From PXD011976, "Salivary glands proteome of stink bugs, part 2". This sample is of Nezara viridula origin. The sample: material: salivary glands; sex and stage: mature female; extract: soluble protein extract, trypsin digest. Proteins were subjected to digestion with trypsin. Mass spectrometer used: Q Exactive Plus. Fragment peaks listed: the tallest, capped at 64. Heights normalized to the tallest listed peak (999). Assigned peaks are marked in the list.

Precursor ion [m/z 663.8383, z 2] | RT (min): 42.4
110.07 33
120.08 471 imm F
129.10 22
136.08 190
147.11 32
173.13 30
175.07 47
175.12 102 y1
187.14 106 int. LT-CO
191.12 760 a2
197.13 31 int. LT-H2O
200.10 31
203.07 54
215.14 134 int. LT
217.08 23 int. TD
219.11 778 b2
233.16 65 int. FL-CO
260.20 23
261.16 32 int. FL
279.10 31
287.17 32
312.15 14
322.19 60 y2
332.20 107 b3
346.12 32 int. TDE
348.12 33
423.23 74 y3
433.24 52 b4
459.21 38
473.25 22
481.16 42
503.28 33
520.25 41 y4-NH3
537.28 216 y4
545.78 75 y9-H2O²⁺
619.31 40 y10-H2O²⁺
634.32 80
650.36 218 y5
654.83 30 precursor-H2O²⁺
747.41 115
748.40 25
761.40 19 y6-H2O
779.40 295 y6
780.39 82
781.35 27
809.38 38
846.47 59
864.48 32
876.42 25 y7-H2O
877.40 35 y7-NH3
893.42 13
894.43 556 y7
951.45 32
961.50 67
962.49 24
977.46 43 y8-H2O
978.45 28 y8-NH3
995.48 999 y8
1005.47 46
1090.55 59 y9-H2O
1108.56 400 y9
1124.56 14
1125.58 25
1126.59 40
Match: AFLTDEINTFR (secure, 99%)
Modified residues: none | Formula: C60H91N15O19 | Precursor mass error: +0.4 ppm | Organism: Nezara viridula | Observed mass: 1325.662 Da | Residues the ladder does not order: A1-F2